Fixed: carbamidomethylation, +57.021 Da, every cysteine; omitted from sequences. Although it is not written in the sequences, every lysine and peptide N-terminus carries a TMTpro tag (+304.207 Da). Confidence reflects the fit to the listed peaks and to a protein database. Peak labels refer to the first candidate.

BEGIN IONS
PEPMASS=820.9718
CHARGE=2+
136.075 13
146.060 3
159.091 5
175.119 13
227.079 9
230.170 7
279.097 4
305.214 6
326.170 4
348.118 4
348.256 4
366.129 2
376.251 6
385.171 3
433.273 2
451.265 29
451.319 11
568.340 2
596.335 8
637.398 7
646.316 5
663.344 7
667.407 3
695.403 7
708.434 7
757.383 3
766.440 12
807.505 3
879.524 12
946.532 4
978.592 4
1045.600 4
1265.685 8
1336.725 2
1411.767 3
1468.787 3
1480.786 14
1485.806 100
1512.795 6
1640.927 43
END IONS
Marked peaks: y1 175.119 | y3 451.265 | y5 663.344 | y8 946.532 | y9 1045.600 | y11 1265.685 | b1 376.251 | b2 433.273 | b3 596.335 | b4 695.403 | b5 766.440 | b6 879.524 | b7 978.592 | y5-17 646.316 | a1 348.256 | a3 568.340 | a4 667.407 | precursor 1640.927 | int(PDL) 326.170 | imm Y 136.075 | intact tag 305.214
Best hit: AGYVALVPDLYR
How sure: 99%
Modified residues: only the fixed ones
Error: +2.0 ppm
Neutral mass: 1639.929 Da

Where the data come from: The protease used was trypsin. The mass spectrometer used for acquisition was Orbitrap Exploris 480. Fragment m/z values are singly charged equivalents where a charge could be assigned, and as recorded otherwise.